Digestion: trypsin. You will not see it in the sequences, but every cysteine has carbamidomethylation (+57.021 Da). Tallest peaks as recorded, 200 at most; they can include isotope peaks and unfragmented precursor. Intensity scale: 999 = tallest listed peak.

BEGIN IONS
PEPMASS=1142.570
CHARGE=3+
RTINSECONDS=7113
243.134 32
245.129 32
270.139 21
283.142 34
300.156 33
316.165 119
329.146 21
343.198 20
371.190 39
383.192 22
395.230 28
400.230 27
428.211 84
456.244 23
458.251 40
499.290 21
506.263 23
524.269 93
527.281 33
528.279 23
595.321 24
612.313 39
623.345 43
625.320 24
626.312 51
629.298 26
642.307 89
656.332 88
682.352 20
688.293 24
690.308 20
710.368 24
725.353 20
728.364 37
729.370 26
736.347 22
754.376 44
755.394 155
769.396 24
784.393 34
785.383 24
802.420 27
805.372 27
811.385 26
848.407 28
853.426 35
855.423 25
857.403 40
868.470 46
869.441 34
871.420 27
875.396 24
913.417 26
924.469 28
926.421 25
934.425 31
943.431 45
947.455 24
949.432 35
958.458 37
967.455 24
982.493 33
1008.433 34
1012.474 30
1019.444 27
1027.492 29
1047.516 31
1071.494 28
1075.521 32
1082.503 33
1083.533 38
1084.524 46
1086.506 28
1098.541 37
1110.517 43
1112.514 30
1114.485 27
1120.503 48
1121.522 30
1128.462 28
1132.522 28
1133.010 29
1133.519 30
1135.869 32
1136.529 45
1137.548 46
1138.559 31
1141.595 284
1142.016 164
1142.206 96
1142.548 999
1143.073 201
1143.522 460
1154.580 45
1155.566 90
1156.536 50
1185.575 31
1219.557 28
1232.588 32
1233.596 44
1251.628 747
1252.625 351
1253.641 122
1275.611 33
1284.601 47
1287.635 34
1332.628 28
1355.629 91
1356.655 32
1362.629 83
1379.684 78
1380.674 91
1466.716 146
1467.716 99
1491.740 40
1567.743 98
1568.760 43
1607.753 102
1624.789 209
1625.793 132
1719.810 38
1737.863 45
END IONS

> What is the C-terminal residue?
Residue: lysine (K).

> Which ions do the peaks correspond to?
395.23 (y3); 524.27 (y4); 623.35 (y5); 754.38 (y6); 982.49 (y8); 1083.53 (y9); 1154.58 (y10); 1251.63 (y11); 626.31 (y11++); 1379.68 (y12); 1466.72 (y13); 1567.74 (y14); 784.39 (y14++); 1624.79 (y15); 1737.86 (y16); 869.44 (y16++); 300.16 (b3); 371.19 (b4); 428.21 (b5); 527.28 (b6); 642.31 (b7); 755.39 (b8); 868.47 (b9); 1155.57 (b12); 506.26 (y4-H2O); 1137.55 (y10-NH3); 1233.60 (y11-H2O); 725.35 (y13-NH3++); 1607.75 (y15-NH3); 1355.63 (b14-H2O); 343.20 (a4); 499.29 (a6); 245.13 (PF internal); 316.17 (PFA internal); 629.30 (PATEVM internal); 528.28 (b6 isotope); 1138.56 (y10-NH3 isotope); 1252.63 (y11 isotope); 1467.72 (y13 isotope); 1625.79 (y15 isotope)

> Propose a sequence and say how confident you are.
#1 AVEAGVDIIDTAMSPFALGTSQPATEVMVETFK (high, 99%)

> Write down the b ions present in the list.
b3, b4, b5, b6, b7, b8, b9 and b12.